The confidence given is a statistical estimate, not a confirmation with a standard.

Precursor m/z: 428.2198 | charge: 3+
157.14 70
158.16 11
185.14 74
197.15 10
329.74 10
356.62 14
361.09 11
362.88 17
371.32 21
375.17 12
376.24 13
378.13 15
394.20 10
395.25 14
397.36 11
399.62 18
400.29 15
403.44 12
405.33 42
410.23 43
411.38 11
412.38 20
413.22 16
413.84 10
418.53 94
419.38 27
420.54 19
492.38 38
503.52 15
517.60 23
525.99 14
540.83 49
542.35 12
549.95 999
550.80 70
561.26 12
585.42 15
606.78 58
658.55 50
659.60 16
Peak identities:
- 157.14: a2
- 185.14: b2
- 371.32: y6(2+)
- 418.53: y7-H2O(2+)
- 492.38: y8(2+)
- 540.83: y9-H2O(2+)
- 549.95: y9(2+)
Best hit: ALDEITQHMPK 90%
Error: -0.9 ppm
Matched intensity: 67%
Protein: Uncharacterized protein (Tb04.2L9.800, Q581S8)
Taxon: Trypanosoma brucei
Order not shown by the fragments: A1-L2, E4-I5, T6-K11

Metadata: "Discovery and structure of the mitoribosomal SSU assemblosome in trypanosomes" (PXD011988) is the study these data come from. The sample comes from Trypanosoma brucei brucei TREU927. Sample details: strain: TREU927; material: affinity-purified mitoribosomal small subunit assembly intermediate. For digestion, trypsin was used. Run on LTQ Orbitrap Elite. MS2 resolution: low (0.5 m/z tolerance).